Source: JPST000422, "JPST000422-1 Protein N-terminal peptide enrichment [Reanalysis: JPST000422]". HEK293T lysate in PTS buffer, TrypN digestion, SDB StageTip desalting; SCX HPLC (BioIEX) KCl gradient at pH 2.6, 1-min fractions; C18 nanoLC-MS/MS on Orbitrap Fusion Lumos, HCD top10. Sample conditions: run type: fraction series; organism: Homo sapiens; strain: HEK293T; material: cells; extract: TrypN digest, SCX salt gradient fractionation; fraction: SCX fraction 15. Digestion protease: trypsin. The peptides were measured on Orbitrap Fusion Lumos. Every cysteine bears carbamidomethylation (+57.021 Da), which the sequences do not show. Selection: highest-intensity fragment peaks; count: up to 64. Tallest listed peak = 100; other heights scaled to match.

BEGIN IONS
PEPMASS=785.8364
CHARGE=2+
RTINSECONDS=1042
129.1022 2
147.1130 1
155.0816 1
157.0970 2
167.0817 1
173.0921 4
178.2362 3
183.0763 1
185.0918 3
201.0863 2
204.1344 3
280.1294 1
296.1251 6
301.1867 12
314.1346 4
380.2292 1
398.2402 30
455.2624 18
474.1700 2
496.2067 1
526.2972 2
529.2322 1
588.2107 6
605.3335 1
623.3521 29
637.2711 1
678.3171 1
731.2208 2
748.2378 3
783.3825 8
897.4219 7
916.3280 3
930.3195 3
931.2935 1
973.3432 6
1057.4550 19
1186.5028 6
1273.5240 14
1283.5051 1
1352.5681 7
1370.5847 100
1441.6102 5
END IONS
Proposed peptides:
#1 EAPSECNCPAGPPGK	almost certain, 99%
PTMs: only the fixed ones
Elemental formula: C63H99N19O24S2
Monoisotopic mass: 1569.6552 Da
Precursor error: +2.0 ppm
Share of listed intensity explained: 94%
Backbone bonds with an ion: 14 of 14
Neutral mass: 1569.658 Da
Residues the ladder does not order: none
Explained peaks:
129.10	y1-H2O
147.11	y1
155.08	int(GP)
157.10	int(PS-CO)
167.08	int(PS-H2O)
173.09	a2
183.08	b2-H2O
185.09	int(PS)
201.09	b2
204.13	y2
280.13	b3-H2O
296.13	int(PSE-H2O)
301.19	y3
314.13	int(PSE)
380.23	y4-H2O
398.24	y4
455.26	y5
496.21	b5-H2O
526.30	y6
529.23	y10++
588.21	int(PSECN)
623.35	y7
637.27	y12++
748.24	int(PSECNC)
783.38	y8
897.42	y9
930.32	b8-H2O
931.29	b8-NH3
1057.46	y10
1186.50	y11
1273.52	y12
1352.57	y13-H2O
1370.58	y13
1441.61	y14